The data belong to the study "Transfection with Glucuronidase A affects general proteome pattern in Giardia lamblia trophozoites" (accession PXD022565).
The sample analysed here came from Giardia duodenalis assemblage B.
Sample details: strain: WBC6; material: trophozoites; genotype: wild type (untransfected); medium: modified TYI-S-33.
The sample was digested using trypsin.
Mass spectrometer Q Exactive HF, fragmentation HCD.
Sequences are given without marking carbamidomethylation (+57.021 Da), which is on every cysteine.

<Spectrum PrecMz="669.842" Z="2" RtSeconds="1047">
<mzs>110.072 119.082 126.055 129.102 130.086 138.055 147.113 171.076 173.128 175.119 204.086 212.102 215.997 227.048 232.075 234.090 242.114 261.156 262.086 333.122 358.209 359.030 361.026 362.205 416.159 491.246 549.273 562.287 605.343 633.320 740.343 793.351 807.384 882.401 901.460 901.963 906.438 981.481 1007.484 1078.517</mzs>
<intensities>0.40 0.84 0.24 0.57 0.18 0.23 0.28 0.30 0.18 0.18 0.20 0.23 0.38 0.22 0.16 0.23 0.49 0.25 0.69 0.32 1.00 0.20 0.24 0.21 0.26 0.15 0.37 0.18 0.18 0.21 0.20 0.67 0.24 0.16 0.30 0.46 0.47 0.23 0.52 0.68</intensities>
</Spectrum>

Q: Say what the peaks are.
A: {"y1 +K": 147.113, "y2 +N": 261.156, "y3 +P": 358.209, "y9 2+": 549.273, "b8": 981.481, "b8 2+": 491.246, "y1-H2O": 129.102, "y1-NH3": 130.086, "Imm-H": 110.072}

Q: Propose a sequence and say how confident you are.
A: IQHECTIVPNK [firm]
Probably mixed in: TCATICAAETNK (2+, m/z 670.30): b2 262.086, b3 333.122, y3 362.205, y5 562.287, y6 633.320, y7 793.351, y8 906.438, y9 1007.484, y10 1078.517